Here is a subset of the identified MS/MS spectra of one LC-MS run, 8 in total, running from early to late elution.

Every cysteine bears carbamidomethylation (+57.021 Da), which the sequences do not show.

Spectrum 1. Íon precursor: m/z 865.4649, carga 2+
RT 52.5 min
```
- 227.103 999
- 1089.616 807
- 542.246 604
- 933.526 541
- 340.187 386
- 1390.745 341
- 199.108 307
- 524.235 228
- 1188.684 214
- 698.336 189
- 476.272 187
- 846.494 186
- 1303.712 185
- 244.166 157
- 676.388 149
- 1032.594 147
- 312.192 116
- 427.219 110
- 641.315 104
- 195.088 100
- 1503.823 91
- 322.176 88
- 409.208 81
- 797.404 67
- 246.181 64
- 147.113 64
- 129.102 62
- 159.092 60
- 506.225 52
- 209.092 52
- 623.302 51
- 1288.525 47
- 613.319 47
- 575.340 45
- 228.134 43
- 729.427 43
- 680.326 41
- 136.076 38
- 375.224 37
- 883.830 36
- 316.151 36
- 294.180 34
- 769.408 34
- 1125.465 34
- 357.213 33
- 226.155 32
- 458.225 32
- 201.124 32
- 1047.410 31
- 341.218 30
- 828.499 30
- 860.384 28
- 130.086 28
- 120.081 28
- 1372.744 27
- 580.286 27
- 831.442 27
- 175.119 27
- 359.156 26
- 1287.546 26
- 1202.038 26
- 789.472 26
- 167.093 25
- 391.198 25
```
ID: (+26.02)-EALSDVGVSGITVTEVK
Conf.: fairly confident
PTMs: an acetaldehyde adduct on the N-terminus | Intensity explained: 87%
Assigned peaks:
147.113  y(1)+
246.181  y(2)+
375.224  y(3)+
476.272  y(4)+
575.340  y(5)+
676.388  y(6)+
789.472  y(7)+
846.494  y(8)+
933.526  y(9)+
1032.594  y(10)+
1089.616  y(11)+
1188.684  y(12)+
1303.712  y(13)+
1390.745  y(14)+
1503.823  y(15)+
227.103  b(2)+
340.187  b(3)+
427.219  b(4)+
542.246  b(5)+
641.315  b(6)+
698.336  b(7)+
797.404  b(8)+
129.102  y(1)-H2O+
130.086  y(1)-NH3+
357.213  y(3)-H2O+
1372.744  y(14)-H2O+
209.092  b(2)-H2O+
322.176  b(3)-H2O+
409.208  b(4)-H2O+
524.235  b(5)-H2O+
623.302  b(6)-H2O+
680.326  b(7)-H2O+
199.108  a(2)+
312.192  a(3)+
613.319  a(6)+
769.408  a(8)+
201.124  int. LS
316.151  int. LSD
359.156  int. SDVG

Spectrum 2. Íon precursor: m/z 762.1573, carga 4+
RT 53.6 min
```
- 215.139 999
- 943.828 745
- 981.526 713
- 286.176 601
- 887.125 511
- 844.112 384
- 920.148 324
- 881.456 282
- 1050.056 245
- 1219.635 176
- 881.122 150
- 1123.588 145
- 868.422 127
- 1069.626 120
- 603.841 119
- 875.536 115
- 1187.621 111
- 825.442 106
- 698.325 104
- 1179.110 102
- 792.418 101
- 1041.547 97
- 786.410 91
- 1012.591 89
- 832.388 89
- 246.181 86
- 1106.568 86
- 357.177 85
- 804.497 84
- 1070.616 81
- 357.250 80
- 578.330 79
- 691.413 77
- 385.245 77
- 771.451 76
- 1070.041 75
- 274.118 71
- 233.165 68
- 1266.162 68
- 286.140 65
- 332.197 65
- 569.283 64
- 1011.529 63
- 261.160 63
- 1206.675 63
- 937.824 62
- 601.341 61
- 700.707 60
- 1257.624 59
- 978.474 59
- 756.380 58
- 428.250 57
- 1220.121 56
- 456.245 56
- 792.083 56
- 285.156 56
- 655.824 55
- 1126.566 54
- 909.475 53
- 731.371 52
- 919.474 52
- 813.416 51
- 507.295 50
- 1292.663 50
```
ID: TLAVEGVQFHPESILSEHGHALLANFVK with an M+2 precursor
Conf.: confident
PTMs: none | Elemental formula: C139H215N37O40 | Intensity explained: 69%
Assigned peaks:
246.181  y(2)+
507.295  y(4)+
578.330  y(5)+
691.413  y(6)+
804.497  y(7)+
875.536  y(8)+
1012.591  y(9)+
1206.675  y(11)+
603.841  y(11)++
981.526  y(18)++
1050.056  y(19)++
1123.588  y(20)++
1187.621  y(21)++
792.083  y(21)+++
844.112  y(23)+++
887.125  y(24)+++
920.148  y(25)+++
943.828  y(26)+++
215.139  b(2)+
286.176  b(3)+
385.245  b(4)+
919.474  b(17)++
1041.547  y(19)-NH3++
1179.110  y(21)-NH3++
357.250  a(4)+
285.156  int. GVQ
286.140  int. VEG
357.177  int. AVEG
792.418  y(21)+++ iso1

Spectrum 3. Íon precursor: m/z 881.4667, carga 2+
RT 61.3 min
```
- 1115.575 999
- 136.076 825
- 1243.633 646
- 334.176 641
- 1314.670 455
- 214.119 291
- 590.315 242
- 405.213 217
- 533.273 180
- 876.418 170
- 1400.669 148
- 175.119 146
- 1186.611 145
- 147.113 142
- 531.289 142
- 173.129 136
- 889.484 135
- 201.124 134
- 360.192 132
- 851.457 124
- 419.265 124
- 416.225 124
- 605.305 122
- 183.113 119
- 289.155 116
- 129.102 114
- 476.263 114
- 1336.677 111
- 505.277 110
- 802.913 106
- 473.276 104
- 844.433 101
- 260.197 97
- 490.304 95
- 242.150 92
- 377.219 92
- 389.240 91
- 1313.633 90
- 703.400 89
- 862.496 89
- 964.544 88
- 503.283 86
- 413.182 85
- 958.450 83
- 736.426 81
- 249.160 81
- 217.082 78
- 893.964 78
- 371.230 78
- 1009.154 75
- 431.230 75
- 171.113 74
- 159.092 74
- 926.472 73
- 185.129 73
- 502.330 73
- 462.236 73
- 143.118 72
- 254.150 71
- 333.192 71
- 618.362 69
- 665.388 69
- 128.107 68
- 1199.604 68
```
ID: LGYLAGAPEWLSQLDK with an M+1 precursor
Conf.: confident
PTMs: none | Elemental formula: C82H125N19O24 | Intensity explained: 56%
Assigned peaks:
147.113  y(1)+
503.283  y(4)+
590.315  y(5)+
703.400  y(6)+
889.484  y(7)+
1115.575  y(9)+
1186.611  y(10)+
1243.633  y(11)+
1314.670  y(12)+
171.113  b(2)+
334.176  b(3)+
129.102  y(1)-H2O+
143.118  a(2)+
173.129  int. LS-CO
183.113  int. LS-H2O
185.129  int. LA
201.124  int. LS
242.150  int. QL
405.213  int. GYLA
413.182  int. PEW
136.076  immonium Y
159.092  immonium W

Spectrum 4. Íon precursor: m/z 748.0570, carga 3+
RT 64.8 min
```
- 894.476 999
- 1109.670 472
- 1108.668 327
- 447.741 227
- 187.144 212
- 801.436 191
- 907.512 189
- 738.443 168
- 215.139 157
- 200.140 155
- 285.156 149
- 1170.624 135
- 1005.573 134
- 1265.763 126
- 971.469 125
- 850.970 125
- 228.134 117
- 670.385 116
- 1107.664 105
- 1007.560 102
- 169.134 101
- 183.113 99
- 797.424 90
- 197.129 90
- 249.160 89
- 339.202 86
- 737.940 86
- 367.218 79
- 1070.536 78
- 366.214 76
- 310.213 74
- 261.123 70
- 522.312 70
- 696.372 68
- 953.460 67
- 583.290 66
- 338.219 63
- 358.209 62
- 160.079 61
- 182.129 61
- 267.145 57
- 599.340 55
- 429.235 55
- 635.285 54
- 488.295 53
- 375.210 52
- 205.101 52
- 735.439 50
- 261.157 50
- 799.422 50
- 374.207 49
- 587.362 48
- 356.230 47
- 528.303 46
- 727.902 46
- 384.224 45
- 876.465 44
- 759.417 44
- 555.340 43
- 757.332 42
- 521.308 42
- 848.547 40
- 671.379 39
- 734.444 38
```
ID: TLVDVAAEN(+0.98)GVYIPTLCYLK with an M+2 precursor
Conf.: fairly confident
PTMs: deamidation on N9 | Elemental formula: C102H162N22O32S | Intensity explained: 40%
Assigned peaks:
583.290  y(4)+
696.372  y(5)+
797.424  y(6)+
894.476  y(7)+
447.741  y(7)++
1007.560  y(8)+
1170.624  y(9)+
215.139  b(2)+
429.235  b(4)+
528.303  b(5)+
599.340  b(6)+
799.422  b(8)+
971.469  b(10)+
1070.536  b(11)+
876.465  y(7)-H2O+
197.129  b(2)-H2O+
953.460  b(10)-H2O+
187.144  a(2)+
374.207  int. YIP
635.285  int. PTLCY

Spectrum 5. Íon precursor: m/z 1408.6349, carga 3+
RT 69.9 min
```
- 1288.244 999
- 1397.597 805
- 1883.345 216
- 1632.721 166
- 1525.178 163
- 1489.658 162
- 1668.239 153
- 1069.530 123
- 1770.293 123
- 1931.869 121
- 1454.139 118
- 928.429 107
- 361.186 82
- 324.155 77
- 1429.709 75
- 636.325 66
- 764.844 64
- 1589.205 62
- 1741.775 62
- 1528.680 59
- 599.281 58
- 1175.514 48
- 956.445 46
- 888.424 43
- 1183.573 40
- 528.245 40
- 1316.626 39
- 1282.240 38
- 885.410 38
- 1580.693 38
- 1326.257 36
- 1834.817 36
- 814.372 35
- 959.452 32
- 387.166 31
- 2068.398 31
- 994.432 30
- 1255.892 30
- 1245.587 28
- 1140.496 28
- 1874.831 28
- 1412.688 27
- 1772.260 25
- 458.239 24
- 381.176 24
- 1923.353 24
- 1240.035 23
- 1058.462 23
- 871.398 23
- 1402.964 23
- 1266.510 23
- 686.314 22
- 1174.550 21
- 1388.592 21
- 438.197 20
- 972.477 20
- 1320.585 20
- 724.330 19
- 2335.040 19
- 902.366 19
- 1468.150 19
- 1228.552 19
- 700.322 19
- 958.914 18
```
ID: VFNPPEGFASQAAIPSMEAYQALCDEAERDYEGFWAR with an M+1 precursor
Conf.: confident
PTMs: only the fixed ones | Elemental formula: C188H268N48O60S2 | Intensity explained: 87%
Assigned peaks:
636.325  y(5)+
928.429  y(7)+
700.322  y(11)++
1528.680  y(12)+
764.844  y(12)++
902.366  y(14)++
958.914  y(15)++
994.432  y(16)++
1058.462  y(17)++
1175.514  y(19)++
1240.035  y(20)++
1397.597  y(23)++
1454.139  y(24)++
1489.658  y(25)++
1525.178  y(26)++
1589.205  y(27)++
1632.721  y(28)++
1668.239  y(29)++
1741.775  y(30)++
1770.293  y(31)++
1834.817  y(32)++
1883.345  y(33)++
1931.869  y(34)++
1288.244  y(34)+++
1326.257  y(35)+++
361.186  b(3)+
458.239  b(4)+
888.424  b(8)+
1174.550  b(11)+
1245.587  b(12)+
1316.626  b(13)+
1429.709  b(14)+
1388.592  y(23)-H2O++
1580.693  y(27)-NH3++
1874.831  y(33)-NH3++
1923.353  y(34)-NH3++
724.330  b(7)-NH3+
871.398  b(8)-NH3+
1228.552  b(12)-NH3+
1412.688  b(14)-NH3+
324.155  int. PPE
381.176  int. PPEG
438.197  int. NPPE
528.245  int. PPEGF
599.281  int. PPEGFA

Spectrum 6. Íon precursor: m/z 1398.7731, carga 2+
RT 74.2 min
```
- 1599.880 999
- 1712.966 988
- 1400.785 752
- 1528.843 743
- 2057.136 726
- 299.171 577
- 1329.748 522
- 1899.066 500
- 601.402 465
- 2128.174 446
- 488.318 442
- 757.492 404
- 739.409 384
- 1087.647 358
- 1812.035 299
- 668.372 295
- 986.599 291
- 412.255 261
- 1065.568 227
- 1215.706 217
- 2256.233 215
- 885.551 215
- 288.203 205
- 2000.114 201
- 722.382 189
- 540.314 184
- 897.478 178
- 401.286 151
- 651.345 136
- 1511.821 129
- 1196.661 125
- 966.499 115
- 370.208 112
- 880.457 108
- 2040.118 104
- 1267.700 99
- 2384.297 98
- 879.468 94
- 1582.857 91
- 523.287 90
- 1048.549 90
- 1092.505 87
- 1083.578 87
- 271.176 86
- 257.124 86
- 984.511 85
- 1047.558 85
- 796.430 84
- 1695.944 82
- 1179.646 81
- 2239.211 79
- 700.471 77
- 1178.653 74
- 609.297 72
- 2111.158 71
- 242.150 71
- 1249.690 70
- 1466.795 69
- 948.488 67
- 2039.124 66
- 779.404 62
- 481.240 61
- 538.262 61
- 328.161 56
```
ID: ANILQQAGTSVLAQANQTTQGVLSLLR with an M+1 precursor
Conf.: confident
PTMs: none | Elemental formula: C119H207N37O40 | Intensity explained: 96%
Assigned peaks:
288.203  y(2)+
401.286  y(3)+
488.318  y(4)+
601.402  y(5)+
700.471  y(6)+
757.492  y(7)+
885.551  y(8)+
986.599  y(9)+
1087.647  y(10)+
1215.706  y(11)+
1329.748  y(12)+
1400.785  y(13)+
1528.843  y(14)+
1599.880  y(15)+
1712.966  y(16)+
1812.035  y(17)+
1899.066  y(18)+
2000.114  y(19)+
2057.136  y(20)+
2128.174  y(21)+
2256.233  y(22)+
2384.297  y(23)+
299.171  b(3)+
412.255  b(4)+
540.314  b(5)+
668.372  b(6)+
739.409  b(7)+
796.430  b(8)+
897.478  b(9)+
984.511  b(10)+
1083.578  b(11)+
1196.661  b(12)+
1267.700  b(13)+
1466.795  b(15)+
1511.821  y(14)-NH3+
1582.857  y(15)-NH3+
1695.944  y(16)-NH3+
2039.124  y(20)-H2O+
2040.118  y(20)-NH3+
2111.158  y(21)-NH3+
2239.211  y(22)-NH3+
523.287  b(5)-NH3+
651.345  b(6)-NH3+
722.382  b(7)-NH3+
779.404  b(8)-NH3+
879.468  b(9)-H2O+
880.457  b(9)-NH3+
966.499  b(10)-H2O+
1065.568  b(11)-H2O+
1178.653  b(12)-H2O+
1179.646  b(12)-NH3+
1249.690  b(13)-H2O+
271.176  a(3)+
242.150  int. LQ
257.124  int. QQ
328.161  int. QQA
370.208  int. LQQ

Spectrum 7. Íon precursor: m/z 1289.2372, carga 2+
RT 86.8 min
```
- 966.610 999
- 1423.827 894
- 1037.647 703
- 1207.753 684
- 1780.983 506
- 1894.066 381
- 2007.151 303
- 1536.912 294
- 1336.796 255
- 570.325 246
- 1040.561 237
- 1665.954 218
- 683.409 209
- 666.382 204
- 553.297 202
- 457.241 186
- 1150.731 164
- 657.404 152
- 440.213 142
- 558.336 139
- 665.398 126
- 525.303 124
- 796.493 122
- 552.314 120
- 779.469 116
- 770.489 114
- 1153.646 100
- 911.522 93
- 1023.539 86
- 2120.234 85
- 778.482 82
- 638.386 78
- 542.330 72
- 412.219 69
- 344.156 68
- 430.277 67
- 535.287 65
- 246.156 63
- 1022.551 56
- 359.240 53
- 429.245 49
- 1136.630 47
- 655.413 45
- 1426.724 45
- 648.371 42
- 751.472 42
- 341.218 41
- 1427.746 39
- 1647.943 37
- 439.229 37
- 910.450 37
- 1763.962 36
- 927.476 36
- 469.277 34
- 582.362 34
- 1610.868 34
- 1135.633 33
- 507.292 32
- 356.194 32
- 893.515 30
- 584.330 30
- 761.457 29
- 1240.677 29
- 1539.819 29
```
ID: TGANLLLLDEISEGLAPVIVQALAR with an M+1 precursor
Conf.: confident
PTMs: none | Elemental formula: C115H198N30O36 | Intensity explained: 92%
Assigned peaks:
246.156  y(2)+
359.240  y(3)+
430.277  y(4)+
558.336  y(5)+
657.404  y(6)+
770.489  y(7)+
966.610  y(9)+
1037.647  y(10)+
1150.731  y(11)+
1207.753  y(12)+
1336.796  y(13)+
1423.827  y(14)+
1536.912  y(15)+
1665.954  y(16)+
1780.983  y(17)+
1894.066  y(18)+
2007.151  y(19)+
2120.234  y(20)+
344.156  b(4)+
457.241  b(5)+
570.325  b(6)+
683.409  b(7)+
796.493  b(8)+
911.522  b(9)+
1040.561  b(10)+
1153.646  b(11)+
1240.677  b(12)+
1539.819  b(15)+
1610.868  b(16)+
1647.943  y(16)-H2O+
1763.962  y(17)-NH3+
439.229  b(5)-H2O+
440.213  b(5)-NH3+
552.314  b(6)-H2O+
553.297  b(6)-NH3+
665.398  b(7)-H2O+
666.382  b(7)-NH3+
778.482  b(8)-H2O+
779.469  b(8)-NH3+
893.515  b(9)-H2O+
1022.551  b(10)-H2O+
1023.539  b(10)-NH3+
1135.633  b(11)-H2O+
1136.630  b(11)-NH3+
429.245  a(5)+
542.330  a(6)+
655.413  a(7)+
341.218  int. NLL
356.194  int. GANL

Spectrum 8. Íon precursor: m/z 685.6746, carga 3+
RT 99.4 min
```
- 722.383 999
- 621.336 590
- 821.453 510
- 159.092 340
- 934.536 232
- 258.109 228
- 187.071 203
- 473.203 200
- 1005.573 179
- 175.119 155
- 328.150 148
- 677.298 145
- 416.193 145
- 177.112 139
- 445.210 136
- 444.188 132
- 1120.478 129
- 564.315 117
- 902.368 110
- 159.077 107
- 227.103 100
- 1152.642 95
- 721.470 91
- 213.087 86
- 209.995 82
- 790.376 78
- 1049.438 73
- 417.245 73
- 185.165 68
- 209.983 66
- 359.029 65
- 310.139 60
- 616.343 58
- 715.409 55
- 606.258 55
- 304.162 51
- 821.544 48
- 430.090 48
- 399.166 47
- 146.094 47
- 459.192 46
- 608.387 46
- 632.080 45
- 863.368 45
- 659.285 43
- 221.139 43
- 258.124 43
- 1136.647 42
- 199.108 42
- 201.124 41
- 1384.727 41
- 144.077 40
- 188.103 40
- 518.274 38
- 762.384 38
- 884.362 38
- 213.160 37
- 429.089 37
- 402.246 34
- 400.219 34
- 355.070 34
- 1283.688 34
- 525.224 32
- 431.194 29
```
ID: N(+0.98)AAWPETMFALVTGFLER with an M+1 precursor
Conf.: fairly confident
PTMs: deamidation on N1 | Elemental formula: C95H140N22O27S | Intensity explained: 75%
Assigned peaks:
175.119  y(1)+
304.162  y(2)+
417.245  y(3)+
564.315  y(4)+
621.336  y(5)+
722.383  y(6)+
821.453  y(7)+
934.536  y(8)+
1005.573  y(9)+
1152.642  y(10)+
1283.688  y(11)+
1384.727  y(12)+
187.071  b(2)+
258.109  b(3)+
444.188  b(4)+
902.368  b(8)+
1049.438  b(9)+
1120.478  b(10)+
400.219  y(3)-NH3+
884.362  b(8)-H2O+
159.077  a(2)+
416.193  a(4)+
185.165  int. LV-CO
199.108  int. PE-CO
201.124  int. VT
213.160  int. LV
227.103  int. PE
258.124  int. AW
310.139  int. PET-H2O
328.150  int. PET
459.192  int. PETM
606.258  int. PETMF
677.298  int. PETMFA
159.092  immonium W

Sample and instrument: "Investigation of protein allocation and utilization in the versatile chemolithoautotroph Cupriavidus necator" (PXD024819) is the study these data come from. The biological material was derived from Cupriavidus necator H16. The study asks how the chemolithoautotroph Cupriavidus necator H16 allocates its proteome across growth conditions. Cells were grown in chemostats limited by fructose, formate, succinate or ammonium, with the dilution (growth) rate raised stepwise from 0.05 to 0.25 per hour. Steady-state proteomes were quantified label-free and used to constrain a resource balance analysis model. Experimental condition: strain: H16 (DSM 428); genome: GCA_000009285.2; material: whole cells; setting: chemostat steady state; medium: minimal medium, ammonium limitation (fructose carbon source); dilution rate: 0.25 per hour. The enzyme used for digestion was trypsin. Instrument: Q Exactive HF (fragmentation by HCD).